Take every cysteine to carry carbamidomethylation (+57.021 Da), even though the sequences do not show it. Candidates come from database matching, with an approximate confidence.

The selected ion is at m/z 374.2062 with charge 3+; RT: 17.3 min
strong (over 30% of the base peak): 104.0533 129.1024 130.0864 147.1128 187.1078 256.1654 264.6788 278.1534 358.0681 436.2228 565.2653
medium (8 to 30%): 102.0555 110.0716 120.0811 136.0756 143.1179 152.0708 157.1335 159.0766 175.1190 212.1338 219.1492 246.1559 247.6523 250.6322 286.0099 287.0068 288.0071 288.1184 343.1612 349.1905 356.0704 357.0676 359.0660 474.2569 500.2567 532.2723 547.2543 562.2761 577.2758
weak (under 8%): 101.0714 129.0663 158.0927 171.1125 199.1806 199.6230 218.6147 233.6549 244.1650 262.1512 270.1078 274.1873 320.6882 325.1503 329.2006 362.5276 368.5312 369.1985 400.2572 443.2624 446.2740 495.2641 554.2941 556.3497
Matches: {"KKDALESAMK": "99%"}
PTMs: none
Elemental formula: C47H85N13O16S
Monoisotopic mass: 1119.5958 Da
Source protein: Protein transport protein Sec16A (SEC16A, O15027)
Protein positions: 1630-1639
Neutral mass: 1119.597 Da
Peak identities:
| m/z | ion |
|---|---|
| 102.06 | imm E |
| 104.05 | imm M |
| 129.10 | b2^2+ |
| 130.09 | y1-NH3 |
| 147.11 | y1 |
| 218.61 | y4^2+ |
| 270.11 | int(ESA-H2O) |
| 278.15 | y2 |
| 288.12 | int(ESA) |
| 349.19 | y3 |
| 368.53 | p-NH3^3+ |
| 436.22 | y4 |
| 443.26 | b4 |
| 547.25 | y5-H2O |
| 556.35 | b5 |
| 565.27 | y5 |

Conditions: In terms of species, the sample is from Homo sapiens. The study screens for substrates of the prolyl hydroxylase PHD3 and the asparaginyl hydroxylase FIH in HEK293T cells, using DMOG to trap enzyme-substrate complexes. V5-tagged hydroxylases or an empty vector were overexpressed, with or without DMOG, then immunoprecipitated and analysed by label-free quantitative interaction proteomics. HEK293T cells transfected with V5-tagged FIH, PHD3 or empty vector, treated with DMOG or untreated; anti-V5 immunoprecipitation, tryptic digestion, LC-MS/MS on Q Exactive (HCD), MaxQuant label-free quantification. Sample details: strain: HEK293T; medium: DMEM with 10% fetal calf serum and 2 mM glutamine; method: Q Exactive, HCD, label-free. Digestion: trypsin. MS2 fragmentation method: HCD.